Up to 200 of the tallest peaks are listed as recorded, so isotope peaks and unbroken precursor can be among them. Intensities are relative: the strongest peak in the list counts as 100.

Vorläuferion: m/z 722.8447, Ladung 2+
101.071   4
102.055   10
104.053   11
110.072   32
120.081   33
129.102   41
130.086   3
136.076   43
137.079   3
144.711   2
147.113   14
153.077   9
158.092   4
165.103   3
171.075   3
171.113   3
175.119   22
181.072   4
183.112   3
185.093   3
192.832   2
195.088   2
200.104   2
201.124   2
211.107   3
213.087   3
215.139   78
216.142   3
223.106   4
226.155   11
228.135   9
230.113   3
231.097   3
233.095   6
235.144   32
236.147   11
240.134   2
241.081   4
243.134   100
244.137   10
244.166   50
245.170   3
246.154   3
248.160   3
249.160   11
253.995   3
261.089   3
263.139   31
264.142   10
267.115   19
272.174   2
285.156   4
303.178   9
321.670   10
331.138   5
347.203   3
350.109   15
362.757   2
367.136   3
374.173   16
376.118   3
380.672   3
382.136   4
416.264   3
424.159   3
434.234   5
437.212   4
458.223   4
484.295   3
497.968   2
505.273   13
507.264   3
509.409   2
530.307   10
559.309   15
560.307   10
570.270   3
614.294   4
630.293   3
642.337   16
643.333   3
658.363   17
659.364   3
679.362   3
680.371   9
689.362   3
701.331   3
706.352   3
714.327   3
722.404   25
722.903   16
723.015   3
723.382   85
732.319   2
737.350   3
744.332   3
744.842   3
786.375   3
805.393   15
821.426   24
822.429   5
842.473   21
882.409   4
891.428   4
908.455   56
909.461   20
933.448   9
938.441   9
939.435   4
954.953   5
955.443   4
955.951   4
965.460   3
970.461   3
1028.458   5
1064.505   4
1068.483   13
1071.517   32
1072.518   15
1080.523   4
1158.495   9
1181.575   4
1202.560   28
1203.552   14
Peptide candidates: {"IEMYSYQNLQR": "99%"}
PTMs: none | Molecular formula: C63H97N17O20S | Matched intensity: 40% | Cleavages seen: 9 of 10 | Protein match: Acyl-CoA synthetase short-chain family member 3, mitochondrial (NEMVEDRAFT_v1g158601, A7RH51) | Taxon: Nematostella vectensis | Residues whose order the peaks leave open: I1-E2
Interpreted peaks: 175.119 [y1] | 303.178 [y2] | 416.264 [y3] | 530.307 [y4] | 658.363 [y5] | 821.426 [y6] | 908.455 [y7] | 1071.517 [y8] | 1202.560 [y9] | 243.134 [b2] | 374.173 [b3] | 158.092 [y1-NH3] | 891.428 [y7-NH3] | 215.139 [a2] | 714.327 [p-NH3++] | 228.135 [internal NL] | 233.095 [internal EM-CO] | 261.089 [internal EM] | 101.071 [imm. Q] | 102.055 [imm. E] | 104.053 [imm. M] | 136.076 [imm. Y] | 137.079 [imm. Y M+1] | 216.142 [a2 M+1] | 244.137 [b2 M+1] | 659.364 [y5 M+1] | 822.429 [y6 M+1] | 909.461 [y7 M+1] | 1072.518 [y8 M+1]

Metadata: The sample derives from Nematostella vectensis. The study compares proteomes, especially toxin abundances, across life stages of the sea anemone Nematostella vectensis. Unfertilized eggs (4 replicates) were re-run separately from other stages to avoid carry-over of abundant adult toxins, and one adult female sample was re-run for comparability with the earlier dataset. Cleavage enzyme: trypsin. These are HCD spectra acquired on Q Exactive.